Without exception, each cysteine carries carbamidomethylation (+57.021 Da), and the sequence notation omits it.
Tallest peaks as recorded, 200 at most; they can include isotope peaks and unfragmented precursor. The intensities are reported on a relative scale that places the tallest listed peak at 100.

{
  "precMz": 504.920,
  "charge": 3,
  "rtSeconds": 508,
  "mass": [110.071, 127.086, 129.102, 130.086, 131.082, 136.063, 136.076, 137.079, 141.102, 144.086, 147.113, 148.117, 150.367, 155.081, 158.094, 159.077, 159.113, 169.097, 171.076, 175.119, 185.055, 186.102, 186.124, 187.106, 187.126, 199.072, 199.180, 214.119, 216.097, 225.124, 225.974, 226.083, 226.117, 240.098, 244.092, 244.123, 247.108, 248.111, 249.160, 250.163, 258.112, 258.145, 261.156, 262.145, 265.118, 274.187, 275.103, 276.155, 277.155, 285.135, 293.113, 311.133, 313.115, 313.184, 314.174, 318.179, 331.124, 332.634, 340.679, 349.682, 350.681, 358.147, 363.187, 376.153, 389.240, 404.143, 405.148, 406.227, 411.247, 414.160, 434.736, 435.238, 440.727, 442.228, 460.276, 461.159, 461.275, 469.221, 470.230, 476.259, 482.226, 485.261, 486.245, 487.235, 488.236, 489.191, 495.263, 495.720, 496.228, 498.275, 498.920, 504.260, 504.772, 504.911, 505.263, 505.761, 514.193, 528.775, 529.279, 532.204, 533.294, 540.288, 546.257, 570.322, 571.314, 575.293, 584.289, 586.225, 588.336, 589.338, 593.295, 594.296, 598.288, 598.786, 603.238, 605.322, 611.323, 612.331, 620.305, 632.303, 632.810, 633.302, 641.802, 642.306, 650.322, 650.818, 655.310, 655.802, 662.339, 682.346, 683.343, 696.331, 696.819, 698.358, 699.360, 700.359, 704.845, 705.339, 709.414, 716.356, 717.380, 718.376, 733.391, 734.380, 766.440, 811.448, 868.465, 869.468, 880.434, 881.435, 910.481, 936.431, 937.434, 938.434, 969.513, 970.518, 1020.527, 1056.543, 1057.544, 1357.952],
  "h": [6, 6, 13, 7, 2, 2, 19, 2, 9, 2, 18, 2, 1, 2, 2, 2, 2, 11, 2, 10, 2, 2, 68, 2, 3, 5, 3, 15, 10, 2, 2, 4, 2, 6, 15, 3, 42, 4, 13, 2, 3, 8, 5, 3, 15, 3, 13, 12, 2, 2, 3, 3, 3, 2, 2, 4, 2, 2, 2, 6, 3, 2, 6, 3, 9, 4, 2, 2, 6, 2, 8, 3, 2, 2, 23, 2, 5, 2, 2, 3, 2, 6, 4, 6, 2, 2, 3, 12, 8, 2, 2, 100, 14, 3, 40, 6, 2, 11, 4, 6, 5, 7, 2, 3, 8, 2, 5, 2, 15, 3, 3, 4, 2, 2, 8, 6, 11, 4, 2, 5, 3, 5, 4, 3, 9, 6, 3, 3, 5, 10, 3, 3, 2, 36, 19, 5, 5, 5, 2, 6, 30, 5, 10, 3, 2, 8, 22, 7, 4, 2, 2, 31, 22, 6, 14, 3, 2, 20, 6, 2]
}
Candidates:
- NVNESTGLSAEHVR (0.99)
PTMs: none
Elemental formula: C61H101N21O24
Explained intensity: 31%
Bond coverage: 12 of 13
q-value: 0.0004
Specificity: one end was not made by the enzyme
Residues whose order the peaks leave open: N1-V2
Fragment matches: 175.119 -> y1, 274.187 -> y2, 411.247 -> y3, 540.288 -> y4, 611.323 -> y5, 698.358 -> y6, 349.682 -> y6^2, 811.448 -> y7, 406.227 -> y7^2, 868.465 -> y8, 434.736 -> y8^2, 969.513 -> y9, 485.261 -> y9^2, 1056.543 -> y10, 528.775 -> y10^2, 593.295 -> y11^2, 650.322 -> y12^2, 214.119 -> b2, 158.094 -> y1-NH3, 594.296 -> y5-NH3, 340.679 -> y6-H2O^2, 476.259 -> y9-H2O^2, 584.289 -> y11-H2O^2, 641.802 -> y12-NH3^2, 311.133 -> b3-NH3, 186.124 -> a2, 498.920 -> precursor-H2O^3, 258.145 -> int(GLS), 313.115 -> int(NES-H2O), 331.124 -> int(NES), 110.071 -> H immonium, 187.126 -> a2+i, 435.238 -> y8^2+i, 529.279 -> y10^2+i, 612.331 -> y5+i, 642.306 -> y12-NH3^2+i, 650.818 -> y12^2+i, 699.360 -> y6+i, 700.359 -> y6+2i, 869.468 -> y8+i, 970.518 -> y9+i, 1057.544 -> y10+i

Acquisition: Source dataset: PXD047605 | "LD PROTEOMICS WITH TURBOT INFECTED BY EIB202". Biological source: Scophthalmus maximus. Recorded for this sample: material: liver lipid droplets; time: 48 hours post-injection; treatment: PBS injection (control). Proteins were cut into peptides with trypsin. The fragmentation method was HCD, and the measurements were made on Q Exactive HF.